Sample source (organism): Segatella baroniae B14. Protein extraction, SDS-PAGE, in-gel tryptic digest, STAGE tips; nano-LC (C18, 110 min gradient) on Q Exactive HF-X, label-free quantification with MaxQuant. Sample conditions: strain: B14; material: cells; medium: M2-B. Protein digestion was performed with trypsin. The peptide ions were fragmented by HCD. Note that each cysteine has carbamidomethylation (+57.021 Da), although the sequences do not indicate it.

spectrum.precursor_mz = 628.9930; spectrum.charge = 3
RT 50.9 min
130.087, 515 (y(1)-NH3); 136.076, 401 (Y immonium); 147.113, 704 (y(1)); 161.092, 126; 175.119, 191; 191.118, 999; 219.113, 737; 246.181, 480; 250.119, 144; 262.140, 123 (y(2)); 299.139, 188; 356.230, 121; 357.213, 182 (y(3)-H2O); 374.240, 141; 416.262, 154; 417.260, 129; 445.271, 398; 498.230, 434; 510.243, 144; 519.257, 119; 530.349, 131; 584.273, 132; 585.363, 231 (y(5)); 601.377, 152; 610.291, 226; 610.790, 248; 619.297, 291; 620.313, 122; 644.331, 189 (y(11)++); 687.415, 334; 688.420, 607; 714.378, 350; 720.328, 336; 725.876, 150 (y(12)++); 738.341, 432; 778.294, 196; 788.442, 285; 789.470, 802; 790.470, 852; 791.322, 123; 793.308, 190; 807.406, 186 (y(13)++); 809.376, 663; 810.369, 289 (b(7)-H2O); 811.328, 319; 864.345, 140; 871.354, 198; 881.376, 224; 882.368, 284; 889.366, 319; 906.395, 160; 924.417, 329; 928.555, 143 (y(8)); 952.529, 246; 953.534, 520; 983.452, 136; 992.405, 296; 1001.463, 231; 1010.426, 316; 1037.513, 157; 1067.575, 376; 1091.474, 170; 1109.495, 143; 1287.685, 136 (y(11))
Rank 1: TGIYYTEESQKPIIDK [fairly confident, 90%]
Modifications: none
Chemical formula: C85H133N19O29
Theoretical neutral mass: 1883.9517 Da
Share of listed intensity explained: 17%
Bond coverage: 7 of 15
Source protein: Peptide methionine sulfoxide reductase MsrA (msrA, D8DZF2)
Organism: Segatella baroniae
Precursor neutral mass: 1883.957 Da